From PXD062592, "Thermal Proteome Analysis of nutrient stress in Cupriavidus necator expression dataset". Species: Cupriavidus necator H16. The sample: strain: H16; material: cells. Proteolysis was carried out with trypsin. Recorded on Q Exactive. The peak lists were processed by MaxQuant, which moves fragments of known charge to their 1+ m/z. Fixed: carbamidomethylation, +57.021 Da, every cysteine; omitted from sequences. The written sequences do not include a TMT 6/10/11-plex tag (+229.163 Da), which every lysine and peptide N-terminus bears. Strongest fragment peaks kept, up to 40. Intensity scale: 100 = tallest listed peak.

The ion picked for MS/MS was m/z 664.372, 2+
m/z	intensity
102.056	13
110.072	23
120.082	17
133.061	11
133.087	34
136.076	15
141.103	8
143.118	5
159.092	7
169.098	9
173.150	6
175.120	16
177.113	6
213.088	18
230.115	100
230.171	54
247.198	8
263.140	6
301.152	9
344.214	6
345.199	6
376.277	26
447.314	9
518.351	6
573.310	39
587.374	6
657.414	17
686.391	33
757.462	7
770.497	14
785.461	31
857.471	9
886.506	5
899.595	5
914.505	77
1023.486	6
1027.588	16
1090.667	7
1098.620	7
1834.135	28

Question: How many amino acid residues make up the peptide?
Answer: It has 10 residues.

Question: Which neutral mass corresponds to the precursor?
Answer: The expression (m/z − 1.00728) × 2 evaluates to 1326.729 Da.

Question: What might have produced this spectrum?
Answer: DLDLVEIAPN
Estimated probability: 99%
Other contenders: nothing close

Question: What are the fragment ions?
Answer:
y1: 133.061
y2: 230.115
y3: 301.152
b1: 345.199
b3: 573.310
b4: 686.391
b5: 785.461
b6: 914.505
b7: 1027.588
b8: 1098.620
y2-17: 213.088
a5: 757.462
a6: 886.506
internal AP-28: 141.103
internal AP: 169.098
imm(E): 102.056
whole tag: 230.171

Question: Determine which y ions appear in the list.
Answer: y1, y2 and y3.

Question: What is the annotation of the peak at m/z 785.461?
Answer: You are looking at b5 at m/z 785.461, which corresponds to the first 5 residues (DLDLV), charge 1+.

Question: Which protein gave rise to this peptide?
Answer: Translation initiation factor IF-3 (infC, A0AAE5ZCV1), residues 44 to 53.